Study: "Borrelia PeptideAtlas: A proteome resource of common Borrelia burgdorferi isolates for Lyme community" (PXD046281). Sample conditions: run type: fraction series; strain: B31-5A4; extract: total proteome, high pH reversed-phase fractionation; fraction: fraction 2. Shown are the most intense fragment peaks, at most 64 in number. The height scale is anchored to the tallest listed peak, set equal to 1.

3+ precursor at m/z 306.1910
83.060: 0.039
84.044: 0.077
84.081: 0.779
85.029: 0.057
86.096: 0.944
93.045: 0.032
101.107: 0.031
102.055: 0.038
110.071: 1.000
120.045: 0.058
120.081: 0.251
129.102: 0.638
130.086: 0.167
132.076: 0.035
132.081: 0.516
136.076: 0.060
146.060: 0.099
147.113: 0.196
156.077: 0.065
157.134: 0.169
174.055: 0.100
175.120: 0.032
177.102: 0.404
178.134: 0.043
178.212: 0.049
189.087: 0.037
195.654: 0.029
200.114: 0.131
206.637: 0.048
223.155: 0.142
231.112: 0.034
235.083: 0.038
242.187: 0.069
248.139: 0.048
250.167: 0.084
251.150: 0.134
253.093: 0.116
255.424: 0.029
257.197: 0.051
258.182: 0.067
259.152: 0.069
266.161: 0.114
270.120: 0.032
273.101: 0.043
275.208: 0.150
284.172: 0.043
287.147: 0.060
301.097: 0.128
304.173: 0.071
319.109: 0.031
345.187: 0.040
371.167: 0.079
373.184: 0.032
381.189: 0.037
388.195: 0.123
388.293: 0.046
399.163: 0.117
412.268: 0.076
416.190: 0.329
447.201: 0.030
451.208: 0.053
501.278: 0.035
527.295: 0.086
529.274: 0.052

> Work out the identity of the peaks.
y1 (147.113), y2 (275.208), y3 (388.293), b3 (416.190), b4 (529.274), y1-H2O (129.102), y1-NH3 (130.086), y2-H2O (257.197), y2-NH3 (258.182), b3-NH3 (399.163), a3 (388.195), a4 (501.278), imm(K-NH3) (84.081), imm(L/I) (86.096), imm(K) (101.107)

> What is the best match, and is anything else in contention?
W[+15.9949]VNILKK (prob. 98%)

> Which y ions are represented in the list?
y1, y2 and y3.